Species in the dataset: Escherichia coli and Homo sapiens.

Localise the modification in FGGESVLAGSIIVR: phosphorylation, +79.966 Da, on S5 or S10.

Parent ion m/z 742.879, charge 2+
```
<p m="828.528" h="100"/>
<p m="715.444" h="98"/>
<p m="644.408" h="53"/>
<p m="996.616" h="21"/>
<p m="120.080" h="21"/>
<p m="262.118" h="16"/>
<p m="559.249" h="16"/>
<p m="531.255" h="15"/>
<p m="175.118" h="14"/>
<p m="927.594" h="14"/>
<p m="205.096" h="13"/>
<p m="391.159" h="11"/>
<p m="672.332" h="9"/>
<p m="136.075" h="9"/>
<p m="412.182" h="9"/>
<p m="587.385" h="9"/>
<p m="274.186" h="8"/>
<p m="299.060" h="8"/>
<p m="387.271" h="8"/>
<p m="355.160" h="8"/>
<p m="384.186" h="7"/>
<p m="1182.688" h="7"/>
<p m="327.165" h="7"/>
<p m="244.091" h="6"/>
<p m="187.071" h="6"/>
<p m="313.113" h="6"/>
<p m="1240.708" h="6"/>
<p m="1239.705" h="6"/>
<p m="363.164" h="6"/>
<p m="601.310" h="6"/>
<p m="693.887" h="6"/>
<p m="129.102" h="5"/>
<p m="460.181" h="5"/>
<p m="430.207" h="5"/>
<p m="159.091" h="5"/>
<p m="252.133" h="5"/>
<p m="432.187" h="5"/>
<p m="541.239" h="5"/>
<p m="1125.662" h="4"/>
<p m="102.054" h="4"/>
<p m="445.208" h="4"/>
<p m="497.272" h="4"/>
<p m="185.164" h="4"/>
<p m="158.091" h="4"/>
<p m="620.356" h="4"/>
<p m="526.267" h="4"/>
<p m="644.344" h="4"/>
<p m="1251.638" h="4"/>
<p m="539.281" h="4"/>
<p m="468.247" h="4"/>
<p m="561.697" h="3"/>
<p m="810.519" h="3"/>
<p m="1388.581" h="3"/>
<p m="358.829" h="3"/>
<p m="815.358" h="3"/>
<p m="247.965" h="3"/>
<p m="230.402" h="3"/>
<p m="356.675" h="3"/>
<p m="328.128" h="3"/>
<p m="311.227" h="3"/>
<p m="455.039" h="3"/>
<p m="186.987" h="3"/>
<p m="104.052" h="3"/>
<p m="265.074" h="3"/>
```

The position is S5, as in FGGES[+79.9663]VLAGSIIVR. Compatible with y6 at 644.408, y7 at 715.444 and y8 at 828.528: S5. Not compatible: S10.

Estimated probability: 99%
Explained peaks: y1 at 175.118; y2 at 274.186; y3 at 387.271; y5 at 587.385; y6 at 644.408; y7 at 715.444; y8 at 828.528; y9 at 927.594; b2 at 205.096; b3 at 262.118; b4 at 391.159; y1-17 at 158.091; y8-18 at 810.519; y10-98 at 996.616; y11-98 at 1125.662; y12-98 at 1182.688; y13-98 at 1239.705; y13-98^2+ at 620.356; b5-98 at 460.181; b6-98 at 559.249; b7-98 at 672.332; a4 at 363.164; p-98^2+ at 693.887; internal GE at 187.071; internal GGE at 244.091; imm E at 102.054; imm F at 120.080; y13-98 M+1 at 1240.708